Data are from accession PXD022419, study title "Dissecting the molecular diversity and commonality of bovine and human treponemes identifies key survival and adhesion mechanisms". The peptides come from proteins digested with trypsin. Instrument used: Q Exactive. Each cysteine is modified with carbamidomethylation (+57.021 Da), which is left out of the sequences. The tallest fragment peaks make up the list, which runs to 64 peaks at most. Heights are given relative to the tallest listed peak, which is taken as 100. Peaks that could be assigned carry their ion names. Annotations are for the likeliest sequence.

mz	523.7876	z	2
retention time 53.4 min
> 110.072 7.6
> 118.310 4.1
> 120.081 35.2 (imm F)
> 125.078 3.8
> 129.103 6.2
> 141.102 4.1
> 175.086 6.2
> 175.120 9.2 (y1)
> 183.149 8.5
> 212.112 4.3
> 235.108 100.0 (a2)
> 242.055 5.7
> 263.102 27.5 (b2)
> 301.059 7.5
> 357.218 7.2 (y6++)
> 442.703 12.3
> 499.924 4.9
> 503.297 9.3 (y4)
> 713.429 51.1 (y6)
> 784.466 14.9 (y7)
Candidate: DFAPLQSIR [0.98]
Formula: C47H75N13O14 | Monoisotopic mass: 1045.5556 Da | Precursor mass error: +4.8 ppm | Explained intensity: 77% | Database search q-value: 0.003 | Protein match: Translocation and assembly module TamB C-terminal domain-containing protein (HMPREF9195_01344, A0AA87TGG8) | Protein positions: 294-302